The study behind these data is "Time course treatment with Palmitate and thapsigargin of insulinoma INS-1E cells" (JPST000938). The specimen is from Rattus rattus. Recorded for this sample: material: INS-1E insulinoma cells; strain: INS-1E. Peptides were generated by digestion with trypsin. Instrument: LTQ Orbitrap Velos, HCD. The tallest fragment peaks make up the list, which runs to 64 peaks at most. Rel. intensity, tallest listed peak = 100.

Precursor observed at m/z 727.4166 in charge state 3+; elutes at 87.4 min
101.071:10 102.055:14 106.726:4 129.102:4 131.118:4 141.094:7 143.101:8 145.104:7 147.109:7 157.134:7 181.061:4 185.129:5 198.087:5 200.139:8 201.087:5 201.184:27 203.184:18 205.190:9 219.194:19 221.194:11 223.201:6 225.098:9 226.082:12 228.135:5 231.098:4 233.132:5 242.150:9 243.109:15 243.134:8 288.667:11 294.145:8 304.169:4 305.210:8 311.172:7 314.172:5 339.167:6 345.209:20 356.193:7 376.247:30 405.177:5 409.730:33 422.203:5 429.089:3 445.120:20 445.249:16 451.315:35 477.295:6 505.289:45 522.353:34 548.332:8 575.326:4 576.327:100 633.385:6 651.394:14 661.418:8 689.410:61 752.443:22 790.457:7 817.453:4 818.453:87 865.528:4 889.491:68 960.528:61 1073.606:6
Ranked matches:
1) [iTRAQ8plex]-AEALEAAIQNLTEAK[iTRAQ8plex] - 99%
Chemical formula: C81[13C]14H162N24[15N]2O31; Monoisotopic mass: 2179.2310 Da; Precursor mass error: -1.4 ppm; Explained intensity: 69%; Cleavages seen: 13 of 14; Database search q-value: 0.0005; From protein: Anaphase-promoting complex subunit 5 (Anapc5, A1L1K3)
Peak assignments:
immonium Q: 101.07
immonium E: 102.06
internal AL-28: 157.13
internal AL: 185.13
internal NL-28: 200.14
internal EA: 201.09
internal NL: 228.14
internal TE: 231.10
internal IQ: 242.15
internal QN: 243.11
internal LE: 243.13
intact tag: 305.21
internal EAL: 314.17
internal IQN: 356.19
b1: 376.25
y1: 451.32
a2: 477.30
b2: 505.29
y2: 522.35
a3: 548.33
b3: 576.33
y3-18: 633.39
y3: 651.39
a4: 661.42
b4: 689.41
y4: 752.44
a5: 790.46
b5: 818.45
y5: 865.53
b6: 889.49
b7: 960.53
b8: 1073.61